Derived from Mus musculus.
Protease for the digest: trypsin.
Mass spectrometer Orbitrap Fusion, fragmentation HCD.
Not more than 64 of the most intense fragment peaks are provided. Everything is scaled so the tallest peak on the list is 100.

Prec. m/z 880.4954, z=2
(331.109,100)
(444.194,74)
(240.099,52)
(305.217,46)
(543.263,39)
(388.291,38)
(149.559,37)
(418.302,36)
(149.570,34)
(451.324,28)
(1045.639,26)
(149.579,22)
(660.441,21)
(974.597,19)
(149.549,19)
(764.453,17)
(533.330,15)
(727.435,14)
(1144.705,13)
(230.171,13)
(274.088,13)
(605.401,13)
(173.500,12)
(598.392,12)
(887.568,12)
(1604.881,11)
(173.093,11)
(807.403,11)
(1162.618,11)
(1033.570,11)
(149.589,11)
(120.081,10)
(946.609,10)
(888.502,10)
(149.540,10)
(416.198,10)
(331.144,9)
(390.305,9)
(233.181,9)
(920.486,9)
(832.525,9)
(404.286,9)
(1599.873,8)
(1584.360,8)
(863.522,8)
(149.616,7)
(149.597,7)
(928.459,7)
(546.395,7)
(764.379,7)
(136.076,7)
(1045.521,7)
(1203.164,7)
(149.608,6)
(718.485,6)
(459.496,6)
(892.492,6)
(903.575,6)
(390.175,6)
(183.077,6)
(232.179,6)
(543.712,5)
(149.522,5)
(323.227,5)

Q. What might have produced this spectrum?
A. [TMTpro]-IDC[Carbamidomethyl]NLLEFK[TMTpro]
Certainty: 0.90

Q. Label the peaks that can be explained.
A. 305.217 = cleaved tag | 418.302 = b1+ | 451.324 = y1+ | 533.330 = b2+ | 727.435 = y3+ | 598.392 = y2+ | 807.403 = b4+ | 1162.618 = b7+ | 1033.570 = b6+ | 120.081 = Imm-F | 390.305 = a1+ | 920.486 = b5+ | 892.492 = a5+

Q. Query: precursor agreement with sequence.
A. From the calculated m/z, 880.4990, an error of -4.1 ppm follows.

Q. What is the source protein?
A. V-type proton ATPase subunit C 1 (Atp6v1c1, Q9Z1G3), residues 374 to 382.